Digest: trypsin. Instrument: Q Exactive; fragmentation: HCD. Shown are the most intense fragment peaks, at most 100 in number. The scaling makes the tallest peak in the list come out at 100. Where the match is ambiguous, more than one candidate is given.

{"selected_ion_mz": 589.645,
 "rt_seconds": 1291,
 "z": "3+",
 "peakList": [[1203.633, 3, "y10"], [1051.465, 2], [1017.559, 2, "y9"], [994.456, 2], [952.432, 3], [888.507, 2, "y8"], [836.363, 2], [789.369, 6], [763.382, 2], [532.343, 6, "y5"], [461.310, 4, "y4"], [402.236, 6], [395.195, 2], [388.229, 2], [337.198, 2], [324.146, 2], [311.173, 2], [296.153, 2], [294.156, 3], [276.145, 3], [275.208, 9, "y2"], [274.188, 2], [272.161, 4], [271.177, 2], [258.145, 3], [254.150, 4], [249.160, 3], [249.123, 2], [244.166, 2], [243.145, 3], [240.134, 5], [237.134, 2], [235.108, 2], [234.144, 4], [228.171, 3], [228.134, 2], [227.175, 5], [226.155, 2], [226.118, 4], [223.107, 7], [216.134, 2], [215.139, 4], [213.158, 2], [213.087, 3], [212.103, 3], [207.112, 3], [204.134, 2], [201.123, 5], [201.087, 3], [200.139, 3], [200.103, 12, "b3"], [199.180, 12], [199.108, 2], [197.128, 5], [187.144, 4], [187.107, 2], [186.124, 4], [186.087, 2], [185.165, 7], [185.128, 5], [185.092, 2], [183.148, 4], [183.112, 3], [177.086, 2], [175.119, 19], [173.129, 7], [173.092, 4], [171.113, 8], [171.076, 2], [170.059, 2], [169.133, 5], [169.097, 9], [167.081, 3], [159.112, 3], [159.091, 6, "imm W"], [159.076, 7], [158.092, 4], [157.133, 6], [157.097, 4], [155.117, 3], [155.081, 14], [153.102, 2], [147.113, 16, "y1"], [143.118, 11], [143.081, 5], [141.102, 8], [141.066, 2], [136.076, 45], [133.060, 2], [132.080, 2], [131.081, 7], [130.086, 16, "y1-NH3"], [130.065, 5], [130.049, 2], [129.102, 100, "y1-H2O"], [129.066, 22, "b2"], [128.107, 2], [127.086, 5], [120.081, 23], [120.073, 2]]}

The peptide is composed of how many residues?
It contains 17 residues.

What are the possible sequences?
1. AGAAGVHWEDQLASVKK [secure, 99%]

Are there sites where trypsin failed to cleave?
1 in total, after K16.

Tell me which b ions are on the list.
b2 and b3.